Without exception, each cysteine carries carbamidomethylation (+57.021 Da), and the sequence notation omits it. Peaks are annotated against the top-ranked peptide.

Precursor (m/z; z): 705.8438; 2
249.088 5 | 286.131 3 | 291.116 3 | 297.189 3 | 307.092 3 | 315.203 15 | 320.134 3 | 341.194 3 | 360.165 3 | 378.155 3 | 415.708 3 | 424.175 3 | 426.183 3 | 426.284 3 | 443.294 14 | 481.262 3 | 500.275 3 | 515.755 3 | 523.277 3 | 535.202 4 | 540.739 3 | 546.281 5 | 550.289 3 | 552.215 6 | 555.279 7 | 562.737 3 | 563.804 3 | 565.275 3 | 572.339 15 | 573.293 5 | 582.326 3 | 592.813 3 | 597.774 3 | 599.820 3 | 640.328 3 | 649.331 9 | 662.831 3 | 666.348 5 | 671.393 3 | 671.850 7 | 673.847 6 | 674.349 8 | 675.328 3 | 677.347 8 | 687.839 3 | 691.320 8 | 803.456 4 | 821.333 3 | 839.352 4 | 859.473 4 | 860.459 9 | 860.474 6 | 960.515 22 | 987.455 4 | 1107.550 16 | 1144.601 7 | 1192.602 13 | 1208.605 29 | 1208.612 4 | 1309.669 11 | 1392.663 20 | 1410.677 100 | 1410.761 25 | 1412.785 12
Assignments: y3 315.203; y4 443.294; b5 552.215; y5 572.339; y12^2+ 640.328; precursor-64^2+ 673.847; precursor-64^2+ isotope 674.349; b8-18 821.333; b8 839.352; y8 859.473; y9 960.515; y10 1107.550; y11-64 1144.601; y11 1208.605; precursor 1410.677
Candidate: MATM[Oxidation]TGMVEKPAK
Confidence in the match: 75%
Other candidates: M[Oxidation]ATMTGMVEKPAK 20%
The doubt is over which residue is modified.
Protein: UTP--glucose-1-phosphate uridylyltransferase (CCNA_03752, A0A0H3CCD6)
Position in protein: 191-203
Neutral mass: 1409.673 Da

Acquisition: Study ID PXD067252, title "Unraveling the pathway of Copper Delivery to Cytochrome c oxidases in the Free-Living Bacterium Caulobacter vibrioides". Organism: Caulobacter vibrioides NA1000. Experimental condition: strain: NA1000; material: whole cells. The peptides come from proteins digested with trypsin. Spectra from timsTOF Pro.